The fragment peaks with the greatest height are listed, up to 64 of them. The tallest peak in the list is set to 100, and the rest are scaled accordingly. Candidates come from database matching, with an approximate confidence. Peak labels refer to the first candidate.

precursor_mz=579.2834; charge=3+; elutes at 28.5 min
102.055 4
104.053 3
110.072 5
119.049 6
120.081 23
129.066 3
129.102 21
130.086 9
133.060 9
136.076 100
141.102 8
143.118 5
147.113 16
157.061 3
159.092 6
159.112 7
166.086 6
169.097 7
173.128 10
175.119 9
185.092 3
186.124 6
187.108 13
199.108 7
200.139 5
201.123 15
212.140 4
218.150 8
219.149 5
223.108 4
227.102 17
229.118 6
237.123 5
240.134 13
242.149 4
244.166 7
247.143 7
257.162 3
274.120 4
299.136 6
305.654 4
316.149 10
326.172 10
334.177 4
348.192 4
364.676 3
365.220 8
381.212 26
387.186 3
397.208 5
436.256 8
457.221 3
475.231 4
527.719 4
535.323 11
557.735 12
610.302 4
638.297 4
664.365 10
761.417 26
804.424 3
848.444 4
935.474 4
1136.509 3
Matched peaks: 102.055 [imm(E)] | 104.053 [imm(M)] | 120.081 [b2-18^2+] | 129.066 [b1] | 129.102 [y1-18] | 130.086 [y1-17] | 136.076 [imm(Y)] | 147.113 [y1] | 185.092 [int. SP] | 199.108 [int. PE-28] | 200.139 [y2-18] | 201.123 [y2-17] | 218.150 [y2] | 227.102 [int. PE] | 229.118 [b4-18^2+] | 240.134 [b2-17] | 257.162 [b2] | 326.172 [int. PEV] | 348.192 [y3-17] | 365.220 [y3] | 381.212 [y7^2+] | 397.208 [int. PEVA] | 436.256 [y4] | 457.221 [b4-18] | 475.231 [b4] | 535.323 [y5] | 610.302 [a5] | 638.297 [b5] | 664.365 [y6] | 761.417 [y7] | 848.444 [y8] | 935.474 [y9]
First choice: [Carbamidomethyl]-AKMSYYSSPEVAFAK, probability 0.50 or AK[Carbamidomethyl]MSYYSSPEVAFAK, probability 0.35
Same sequence; the site is what is uncertain.
Source protein: Protein LEG1 homolog (LOC106607754, A0A1S3S853) | Location: 228-242 | Species: Salmo salar | Precursor neutral mass: 1734.828 Da

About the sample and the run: The sample was obtained from Salmo salar. Recorded for this sample: material: blood serum. Proteolysis was carried out with trypsin. Fragment spectra were generated by HCD and measured on Q Exactive.